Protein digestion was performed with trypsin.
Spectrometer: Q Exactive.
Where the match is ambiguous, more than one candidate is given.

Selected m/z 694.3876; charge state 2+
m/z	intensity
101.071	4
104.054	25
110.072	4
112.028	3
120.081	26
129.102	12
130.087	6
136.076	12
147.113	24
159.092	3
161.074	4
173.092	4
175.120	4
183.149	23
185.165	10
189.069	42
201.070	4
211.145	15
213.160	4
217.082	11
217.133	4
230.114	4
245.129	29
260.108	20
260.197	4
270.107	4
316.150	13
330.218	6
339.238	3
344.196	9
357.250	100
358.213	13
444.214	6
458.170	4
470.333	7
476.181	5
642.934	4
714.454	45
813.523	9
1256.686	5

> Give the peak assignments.
y1 (147.113); y2 (260.197); y3 (357.250); y4 (470.333); y6 (714.454); y7 (813.523); b2 (189.069); b3 (260.108); b5 (476.181); y1-18 (129.102); y1-17 (130.087); y3-18 (339.238); b5-18 (458.170); a2 (161.074); int. AT (173.092); int. IP-28 (183.149); int. IP (211.145); int. TD (217.082); int. PF-28 (217.133); int. GAT (230.114); int. PF (245.129); int. TDV (316.150); int. VPF (344.196); int. PFI (358.213); immonium M (104.054); immonium F (120.081)

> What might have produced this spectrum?
MGATDVVPFIPIK (prob. 0.99)

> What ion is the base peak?
The peak at m/z 357.250 belongs to y3, i.e. the last 3 residues (PIK), charge 1+.

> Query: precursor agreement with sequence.
theoretical_mz=694.3863; error=+1.8 ppm.

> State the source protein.
glutamate formimidoyltransferase (TPE_0827, S5ZYW3, Treponema pedis), residues 85 to 97.

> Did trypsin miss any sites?
No.